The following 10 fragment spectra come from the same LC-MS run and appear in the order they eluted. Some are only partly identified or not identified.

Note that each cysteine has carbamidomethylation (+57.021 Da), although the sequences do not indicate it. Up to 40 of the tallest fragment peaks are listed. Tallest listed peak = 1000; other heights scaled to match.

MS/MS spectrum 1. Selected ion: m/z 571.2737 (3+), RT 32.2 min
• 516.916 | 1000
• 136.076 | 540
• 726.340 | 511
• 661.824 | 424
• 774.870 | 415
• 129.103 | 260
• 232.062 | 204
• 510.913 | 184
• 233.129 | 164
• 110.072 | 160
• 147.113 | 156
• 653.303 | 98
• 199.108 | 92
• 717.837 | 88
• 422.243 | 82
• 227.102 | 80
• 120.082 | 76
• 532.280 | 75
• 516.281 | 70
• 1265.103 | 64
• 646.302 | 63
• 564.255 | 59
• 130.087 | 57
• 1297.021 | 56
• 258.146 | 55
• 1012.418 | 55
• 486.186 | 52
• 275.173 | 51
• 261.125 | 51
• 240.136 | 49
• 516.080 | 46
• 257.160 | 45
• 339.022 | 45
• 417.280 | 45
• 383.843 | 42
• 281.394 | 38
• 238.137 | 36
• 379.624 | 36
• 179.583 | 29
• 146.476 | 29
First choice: YPEGSDQERQ[+0.9840]VFQK [weak] or YPEGSDQ[+0.9840]ERQVFQK [weak]
Peak identities under the best match: y1 at 147.113, y2 at 275.173, y3 at 422.243, y8 2+ at 532.280, y11 2+ at 661.824, y12 2+ at 726.340, y13 2+ at 774.870, y13 3+ at 516.916, b2 at 261.125, y1-H2O at 129.103, y1-NH3 at 130.087, y2-H2O at 257.160, y2-NH3 at 258.146, y11-NH3 2+ at 653.303, y12-NH3 2+ at 717.837, a2 at 233.129, internal-PE-CO at 199.108, internal-PE at 227.102, internal-PEGSD at 486.186, imm. F at 120.082, imm. Y at 136.076

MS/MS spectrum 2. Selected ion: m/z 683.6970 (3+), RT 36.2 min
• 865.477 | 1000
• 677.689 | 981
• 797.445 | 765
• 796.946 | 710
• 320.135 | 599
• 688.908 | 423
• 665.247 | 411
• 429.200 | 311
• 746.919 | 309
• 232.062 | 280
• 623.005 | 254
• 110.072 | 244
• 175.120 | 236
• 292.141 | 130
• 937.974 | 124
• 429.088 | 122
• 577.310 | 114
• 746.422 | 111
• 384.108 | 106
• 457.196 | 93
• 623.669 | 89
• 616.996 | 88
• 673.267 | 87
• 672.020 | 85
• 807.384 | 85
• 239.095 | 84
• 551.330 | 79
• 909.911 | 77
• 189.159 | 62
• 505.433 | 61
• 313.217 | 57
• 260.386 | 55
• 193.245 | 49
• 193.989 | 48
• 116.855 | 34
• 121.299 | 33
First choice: [-17.0265]-QAHHTDKFSSQELILRR [strong]
Peak identities: y1 at 175.120, y9 2+ at 551.330, y11 2+ at 688.908, y12 2+ at 746.422, y13 2+ at 796.946, y14 2+ at 865.477, y15 3+ at 623.005, b3 at 320.135, b4 at 457.196, b6 at 673.267, b16 2+ at 937.974, a3 at 292.141, a4 at 429.200, precursor-H2O 3+ at 677.689, imm. H at 110.072, y13 2+ M+1 at 797.445

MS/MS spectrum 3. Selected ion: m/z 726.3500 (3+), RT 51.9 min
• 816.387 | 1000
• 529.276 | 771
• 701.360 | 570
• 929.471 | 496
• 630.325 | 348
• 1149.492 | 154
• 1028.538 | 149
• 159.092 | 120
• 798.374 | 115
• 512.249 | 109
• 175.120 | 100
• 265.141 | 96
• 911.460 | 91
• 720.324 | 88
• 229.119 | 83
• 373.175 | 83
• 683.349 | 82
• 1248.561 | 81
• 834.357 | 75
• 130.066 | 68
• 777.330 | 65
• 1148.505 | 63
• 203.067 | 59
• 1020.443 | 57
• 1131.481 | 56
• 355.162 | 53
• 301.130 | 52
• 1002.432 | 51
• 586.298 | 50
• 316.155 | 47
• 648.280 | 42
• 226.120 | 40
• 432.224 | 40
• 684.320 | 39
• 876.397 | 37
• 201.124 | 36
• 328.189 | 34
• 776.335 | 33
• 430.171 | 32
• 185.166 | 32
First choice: SDLGPSYGGWQ[+0.9840]VLDATPQER [moderate] or SDLGPSYGGWQVLDATPQER as its M+1 isotope [very weak]
Peak identities under the best match: y1 at 175.120, y3 at 432.224, y4 at 529.276, y4 2+ at 265.141, y5 at 630.325, y6 at 701.360, y7 at 816.387, y8 at 929.471, y9 at 1028.538, b2 at 203.067, b3 at 316.155, b4 at 373.175, b7 at 720.324, b9 at 834.357, b10 at 1020.443, b11 at 1149.492, b12 at 1248.561, y4-NH3 at 512.249, y6-H2O at 683.349, y7-H2O at 798.374, y8-H2O at 911.460, b4-H2O at 355.162, b10-H2O at 1002.432, b11-H2O at 1131.481, internal-DL-CO at 201.124, internal-PQ at 226.120, internal-DL at 229.119, internal-GGW at 301.130, internal-VLD at 328.189, internal-GGWQ[+0.9840] at 430.171, internal-PSYGGW at 648.280, imm. W at 159.092

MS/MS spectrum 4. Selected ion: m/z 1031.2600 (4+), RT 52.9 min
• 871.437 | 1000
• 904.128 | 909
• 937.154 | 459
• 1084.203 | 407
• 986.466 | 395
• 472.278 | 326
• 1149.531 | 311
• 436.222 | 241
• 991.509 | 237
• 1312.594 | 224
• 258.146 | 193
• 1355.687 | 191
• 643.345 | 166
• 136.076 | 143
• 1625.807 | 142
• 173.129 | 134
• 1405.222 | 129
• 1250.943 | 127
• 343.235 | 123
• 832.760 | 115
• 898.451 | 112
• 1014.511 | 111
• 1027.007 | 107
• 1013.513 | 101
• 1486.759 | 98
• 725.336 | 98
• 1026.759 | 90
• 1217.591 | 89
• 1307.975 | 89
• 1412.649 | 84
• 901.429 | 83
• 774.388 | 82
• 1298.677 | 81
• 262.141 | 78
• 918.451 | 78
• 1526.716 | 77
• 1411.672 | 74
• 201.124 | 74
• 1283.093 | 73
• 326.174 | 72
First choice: SLGIPSRVITNFNSAHDTDRNLSVDVYYDPMGNPLDK as its M+1 isotope [strong]
Peak identities: y2 at 262.141, y4 at 472.278, y6 at 643.345, y7 at 774.388, y8 at 871.437, y8 2+ at 436.222, y9 at 986.466, y10 at 1149.531, y11 at 1312.594, y12 at 1411.672, y33 3+ at 1250.943, b2 at 201.124, b3 at 258.146, b19 2+ at 1013.513, b23 3+ at 832.760, b25 2+ at 1355.687, b25 3+ at 904.128, b26 2+ at 1405.222, b26 3+ at 937.154, b27 2+ at 1486.759, b27 3+ at 991.509, b29 2+ at 1625.807, b29 3+ at 1084.203, a2 at 173.129, precursor-NH3 4+ at 1026.759, internal-PLD at 326.174, imm. Y at 136.076, precursor-NH3 4+ M+1 at 1027.007

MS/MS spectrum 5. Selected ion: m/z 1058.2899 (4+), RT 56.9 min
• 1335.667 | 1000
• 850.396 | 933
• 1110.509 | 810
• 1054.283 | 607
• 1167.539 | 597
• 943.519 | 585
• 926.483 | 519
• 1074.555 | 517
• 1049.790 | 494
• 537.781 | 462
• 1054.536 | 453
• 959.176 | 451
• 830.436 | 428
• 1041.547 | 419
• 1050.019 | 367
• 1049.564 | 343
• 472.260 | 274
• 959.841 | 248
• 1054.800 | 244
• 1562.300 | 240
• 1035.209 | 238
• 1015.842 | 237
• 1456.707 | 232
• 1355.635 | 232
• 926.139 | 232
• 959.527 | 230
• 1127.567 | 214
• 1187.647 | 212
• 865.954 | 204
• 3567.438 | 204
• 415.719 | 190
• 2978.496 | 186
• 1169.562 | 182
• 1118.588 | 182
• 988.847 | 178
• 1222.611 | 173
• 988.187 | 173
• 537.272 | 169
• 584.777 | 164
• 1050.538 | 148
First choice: RGQNFQVLMIMNKGLGSNERLEFIVSTGPYPSESAMTK [strong]
Peak identities: y5 at 537.272, y8 at 850.396, y10 at 1110.509, y11 at 1167.539, y13 at 1355.635, y25 2+ at 1335.667, y27 2+ at 1456.707, b7 at 830.436, b7 2+ at 415.719, b8 at 943.519, b8 2+ at 472.260, b9 at 1074.555, b9 2+ at 537.781, b10 at 1187.647, b15 2+ at 865.954, b24 3+ at 926.139, b25 3+ at 959.176, b26 3+ at 988.187, b30 3+ at 1127.567, y21-H2O 2+ at 1169.562, b8-NH3 at 926.483, b19-H2O 2+ at 1050.538

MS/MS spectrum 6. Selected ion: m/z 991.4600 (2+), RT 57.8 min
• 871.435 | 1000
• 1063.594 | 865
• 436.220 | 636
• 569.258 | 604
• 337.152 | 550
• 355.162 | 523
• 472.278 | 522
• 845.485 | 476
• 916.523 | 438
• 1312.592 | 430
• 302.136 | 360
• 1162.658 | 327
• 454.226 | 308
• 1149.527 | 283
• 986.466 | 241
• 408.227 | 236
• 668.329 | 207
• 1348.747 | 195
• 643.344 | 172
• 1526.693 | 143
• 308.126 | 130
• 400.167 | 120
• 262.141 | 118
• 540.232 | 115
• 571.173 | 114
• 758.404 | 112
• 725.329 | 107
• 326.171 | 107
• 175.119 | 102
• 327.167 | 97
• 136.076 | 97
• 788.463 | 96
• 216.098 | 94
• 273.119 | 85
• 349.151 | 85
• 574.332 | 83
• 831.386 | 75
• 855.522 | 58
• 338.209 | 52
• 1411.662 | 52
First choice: [+42.0106]-NLSVDVYYDPMGNPLDK [strong]
Peak identities: y2 at 262.141, y4 at 472.278, y6 at 643.344, y8 at 871.435, y8 2+ at 436.220, y9 at 986.466, y10 at 1149.527, y11 at 1312.592, y12 at 1411.662, y13 at 1526.693, internal-SVD at 302.136, internal-PLD at 326.171, internal-PMGN at 400.167, imm. Y at 136.076

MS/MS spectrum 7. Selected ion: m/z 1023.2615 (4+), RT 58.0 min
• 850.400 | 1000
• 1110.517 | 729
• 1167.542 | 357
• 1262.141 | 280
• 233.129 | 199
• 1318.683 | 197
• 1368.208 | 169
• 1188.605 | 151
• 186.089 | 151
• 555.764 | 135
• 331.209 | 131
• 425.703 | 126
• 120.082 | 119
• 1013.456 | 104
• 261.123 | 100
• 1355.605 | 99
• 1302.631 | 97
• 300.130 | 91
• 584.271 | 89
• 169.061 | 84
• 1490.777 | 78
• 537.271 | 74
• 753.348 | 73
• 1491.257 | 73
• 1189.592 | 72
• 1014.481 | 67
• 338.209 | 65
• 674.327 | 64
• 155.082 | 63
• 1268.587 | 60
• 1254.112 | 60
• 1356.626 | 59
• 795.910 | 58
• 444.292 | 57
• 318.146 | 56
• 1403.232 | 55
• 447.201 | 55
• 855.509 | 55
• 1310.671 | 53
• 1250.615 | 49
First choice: GQNFQVLM[+15.9949]IMNKGLGSNERLEFIVSTGPYPSESAMTK [weak] or GQNFQVLMIM[+15.9949]NKGLGSNERLEFIVSTGPYPSESAMTK [weak]
Peak identities under the best match: y5 at 537.271, y7 at 753.348, y8 at 850.400, y8 2+ at 425.703, y9 at 1013.456, y10 at 1110.517, y10 2+ at 555.764, y11 at 1167.542, y11 2+ at 584.271, y12 at 1268.587, y13 at 1355.605, y23 2+ at 1250.615, b2 at 186.089, b3 at 300.130, b4 at 447.201, b6 at 674.327, b14 2+ at 795.910, b21 2+ at 1188.605, b22 2+ at 1262.141, b23 2+ at 1318.683, b24 2+ at 1368.208, b27 2+ at 1490.777, b2-NH3 at 169.061, b25-NH3 2+ at 1403.232, internal-GP at 155.082, internal-PY-CO at 233.129, internal-PY at 261.123, internal-GPY at 318.146, imm. F at 120.082

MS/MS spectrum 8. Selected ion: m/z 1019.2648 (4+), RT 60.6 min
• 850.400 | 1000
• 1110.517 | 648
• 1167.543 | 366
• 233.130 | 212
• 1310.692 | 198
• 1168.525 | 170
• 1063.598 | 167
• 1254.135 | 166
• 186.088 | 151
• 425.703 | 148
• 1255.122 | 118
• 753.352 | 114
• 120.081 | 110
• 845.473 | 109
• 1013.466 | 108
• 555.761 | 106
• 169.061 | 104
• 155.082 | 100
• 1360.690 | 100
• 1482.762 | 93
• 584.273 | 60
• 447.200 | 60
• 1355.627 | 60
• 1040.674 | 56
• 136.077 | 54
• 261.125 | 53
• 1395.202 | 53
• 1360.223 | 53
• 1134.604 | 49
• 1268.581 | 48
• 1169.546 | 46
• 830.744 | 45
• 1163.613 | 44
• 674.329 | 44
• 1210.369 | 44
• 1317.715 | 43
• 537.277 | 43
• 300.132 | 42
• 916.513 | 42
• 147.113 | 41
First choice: GQNFQVLMIMNKGLGSNERLEFIVSTGPYPSESAMTK [strong]
Peak identities: y1 at 147.113, y5 at 537.277, y7 at 753.352, y8 at 850.400, y8 2+ at 425.703, y9 at 1013.466, y10 at 1110.517, y10 2+ at 555.761, y11 at 1167.543, y11 2+ at 584.273, y12 at 1268.581, y13 at 1355.627, b2 at 186.088, b3 at 300.132, b4 at 447.200, b6 at 674.329, b22 2+ at 1254.135, b23 2+ at 1310.692, b24 2+ at 1360.223, b27 2+ at 1482.762, b2-NH3 at 169.061, b25-NH3 2+ at 1395.202, internal-GP at 155.082, internal-PY-CO at 233.130, internal-PY at 261.125, imm. F at 120.081, imm. Y at 136.077

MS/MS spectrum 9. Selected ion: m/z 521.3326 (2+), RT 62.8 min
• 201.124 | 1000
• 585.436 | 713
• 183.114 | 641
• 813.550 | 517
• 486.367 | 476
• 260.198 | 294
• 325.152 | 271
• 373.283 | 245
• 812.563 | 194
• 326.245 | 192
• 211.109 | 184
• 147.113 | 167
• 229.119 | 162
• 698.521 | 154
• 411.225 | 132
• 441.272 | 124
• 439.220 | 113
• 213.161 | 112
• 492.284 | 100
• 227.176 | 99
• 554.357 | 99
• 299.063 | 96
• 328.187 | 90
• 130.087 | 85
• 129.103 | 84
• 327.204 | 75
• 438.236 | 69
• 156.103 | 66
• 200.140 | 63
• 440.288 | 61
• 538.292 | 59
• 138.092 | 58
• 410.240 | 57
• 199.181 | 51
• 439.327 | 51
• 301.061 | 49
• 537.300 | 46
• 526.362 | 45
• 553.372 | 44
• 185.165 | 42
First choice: EVN[+0.9840]LVLLLK [moderate] or EVNLVLLLK as its M+1 isotope [very weak]
Peak identities under the best match: y1 at 147.113, y2 at 260.198, y3 at 373.283, y4 at 486.367, y5 at 585.436, y6 at 698.521, y7 at 813.550, b2 at 229.119, y1-H2O at 129.103, y1-NH3 at 130.087, b2-H2O at 211.109, b4-H2O at 439.220, b5-H2O at 538.292, a2 at 201.124, internal-LV-CO at 185.165, internal-LL-CO at 199.181, internal-LV at 213.161, internal-LL at 227.176, internal-LVL at 326.245, internal-VN[+0.9840]L at 328.187, internal-LVLL at 439.327, internal-N[+0.9840]LVL at 441.272

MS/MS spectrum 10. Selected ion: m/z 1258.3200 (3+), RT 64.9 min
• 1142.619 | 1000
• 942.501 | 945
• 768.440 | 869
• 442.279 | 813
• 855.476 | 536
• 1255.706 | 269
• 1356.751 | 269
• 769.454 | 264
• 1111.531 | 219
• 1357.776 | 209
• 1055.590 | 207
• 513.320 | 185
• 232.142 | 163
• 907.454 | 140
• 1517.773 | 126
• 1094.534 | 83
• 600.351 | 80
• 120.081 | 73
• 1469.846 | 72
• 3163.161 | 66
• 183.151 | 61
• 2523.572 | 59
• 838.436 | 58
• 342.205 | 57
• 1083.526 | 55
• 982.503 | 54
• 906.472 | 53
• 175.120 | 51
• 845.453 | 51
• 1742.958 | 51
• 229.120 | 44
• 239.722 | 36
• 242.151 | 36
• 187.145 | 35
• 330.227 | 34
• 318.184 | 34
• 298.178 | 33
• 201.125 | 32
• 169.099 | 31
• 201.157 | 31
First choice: AVFPLSN[+0.9840]GSSGGWSAVLQASNGNTLTISISSPASAPIGR [very weak] or AVFPLSNGSSGGWSAVLQASN[+0.9840]GNTLTISISSPASAPIGR [very weak] or AVFPLSNGSSGGWSAVLQASNGN[+0.9840]TLTISISSPASAPIGR [very weak] or AVFPLSNGSSGGWSAVLQASNGNTLTISISSPASAPIGR as its M+1 isotope [very weak]
Peak identities under the best match: y1 at 175.120, y2 at 232.142, y4 at 442.279, y5 at 513.320, y6 at 600.351, y8 at 768.440, y9 at 855.476, y10 at 942.501, y11 at 1055.590, y12 at 1142.619, y13 at 1255.706, y14 at 1356.751, y15 at 1469.846, b3 at 318.184, y9-NH3 at 838.436, internal-PA at 169.099, internal-LS at 201.125, internal-LQ at 242.151, internal-PLS at 298.178, imm. F at 120.081

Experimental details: organism=Homo sapiens. Proteolysis was carried out with trypsin. Ions fragmented via HCD.